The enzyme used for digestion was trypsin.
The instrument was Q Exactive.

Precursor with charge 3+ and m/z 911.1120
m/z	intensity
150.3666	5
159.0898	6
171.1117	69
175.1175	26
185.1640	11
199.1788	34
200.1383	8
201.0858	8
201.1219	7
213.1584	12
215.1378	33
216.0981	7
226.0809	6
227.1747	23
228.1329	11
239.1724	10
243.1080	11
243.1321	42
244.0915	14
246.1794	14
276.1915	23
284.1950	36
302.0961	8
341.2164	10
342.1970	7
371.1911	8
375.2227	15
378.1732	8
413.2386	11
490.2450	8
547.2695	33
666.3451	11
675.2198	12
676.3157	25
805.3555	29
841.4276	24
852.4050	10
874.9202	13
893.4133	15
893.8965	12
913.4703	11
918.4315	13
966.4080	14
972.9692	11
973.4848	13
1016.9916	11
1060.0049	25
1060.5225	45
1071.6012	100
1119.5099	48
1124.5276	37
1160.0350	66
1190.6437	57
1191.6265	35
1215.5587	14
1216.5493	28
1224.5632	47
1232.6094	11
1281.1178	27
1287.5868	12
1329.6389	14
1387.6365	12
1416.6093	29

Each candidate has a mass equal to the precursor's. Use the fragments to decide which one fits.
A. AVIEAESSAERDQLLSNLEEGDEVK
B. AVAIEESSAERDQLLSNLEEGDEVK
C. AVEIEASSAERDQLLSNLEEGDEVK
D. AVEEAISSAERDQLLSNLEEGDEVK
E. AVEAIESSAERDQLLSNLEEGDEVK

A, that is, AVIEAESSAERDQLLSNLEEGDEVK. Count of matched b and y ions: 18 for A, 14 for B, 15 for C, 13 for D and 15 for E.

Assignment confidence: 99%
Fragment ions:
171.11 → b2
185.16 → internal-VI-CO
199.18 → internal-LL-CO
200.14 → internal-NL-CO
201.09 → internal-EA
201.12 → internal-LS
213.16 → internal-VI
215.14 → internal-IE-CO
216.10 → internal-DQ-CO
227.17 → internal-LL
228.13 → internal-NL
243.13 → internal-IE
244.09 → internal-DQ
246.18 → y2
284.20 → b3
302.10 → internal-EGD
375.22 → y3
413.24 → b4
490.25 → y4
547.27 → y5
676.32 → y6
805.36 → y7
841.43 → b16-H2O++
918.43 → y8
972.97 → y17++
1060.00 → y19++
1119.51 → y10
1124.53 → y20++
1160.04 → y21++
1215.56 → y11-NH3
1224.56 → y22++
1232.61 → y11
1281.12 → y23++